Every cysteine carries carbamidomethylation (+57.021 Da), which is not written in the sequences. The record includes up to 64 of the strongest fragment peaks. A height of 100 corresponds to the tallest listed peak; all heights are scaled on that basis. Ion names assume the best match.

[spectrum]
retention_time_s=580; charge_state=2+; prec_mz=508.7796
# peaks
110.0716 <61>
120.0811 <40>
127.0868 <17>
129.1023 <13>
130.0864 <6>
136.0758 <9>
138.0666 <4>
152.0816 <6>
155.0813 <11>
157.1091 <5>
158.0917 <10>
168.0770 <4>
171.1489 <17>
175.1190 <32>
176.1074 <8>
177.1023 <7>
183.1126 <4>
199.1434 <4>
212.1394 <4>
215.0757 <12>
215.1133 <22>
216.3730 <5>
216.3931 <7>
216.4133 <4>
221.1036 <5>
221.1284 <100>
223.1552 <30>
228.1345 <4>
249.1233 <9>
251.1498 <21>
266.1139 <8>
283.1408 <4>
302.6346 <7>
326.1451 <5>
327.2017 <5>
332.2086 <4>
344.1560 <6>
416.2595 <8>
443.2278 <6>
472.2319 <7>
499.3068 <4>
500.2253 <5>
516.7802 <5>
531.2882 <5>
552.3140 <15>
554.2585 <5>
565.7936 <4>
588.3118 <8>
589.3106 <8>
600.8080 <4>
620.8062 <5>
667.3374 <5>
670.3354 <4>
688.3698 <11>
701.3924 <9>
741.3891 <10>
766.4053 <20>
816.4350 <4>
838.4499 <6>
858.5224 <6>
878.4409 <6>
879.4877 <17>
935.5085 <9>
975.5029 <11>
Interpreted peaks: imm H 110.07, imm Y 136.08, y1-H2O 157.11, y1-NH3 158.09, y1 175.12, a2 223.16, b2 251.15, b3-H2O 332.21, y4 552.31, y5 667.34, y6 766.41, y7 879.49
Top hit: HLVDYTIR
P(correct): 99%
Modifications: none
Formula: C46H73N13O13
Calculated monoisotopic mass: 1015.5451 Da
Bond coverage: 5 of 7
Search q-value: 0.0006
Neutral mass: 1015.545 Da
Order taken from the database: Y5-I7

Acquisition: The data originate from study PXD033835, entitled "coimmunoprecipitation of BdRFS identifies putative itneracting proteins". Biological source: Brachypodium distachyon. The study looks for proteins that interact with the Brachypodium distachyon Regulator of Stress and Flowering protein (BdRFS) in healthy leaf tissue. An N-terminally His-SUMO-tagged BdRFS, truncated by its first 45 residues to make it soluble, was used as bait for co-immunoprecipitation, and the eluted proteins were identified by LC-MS/MS. Sample details: material: leaf; health: healthy; extract: co-immunoprecipitation eluate, in-gel trypsin digest. Cleaved with trypsin. Mass spectrometer: Q Exactive HF. Fragmentation method: HCD.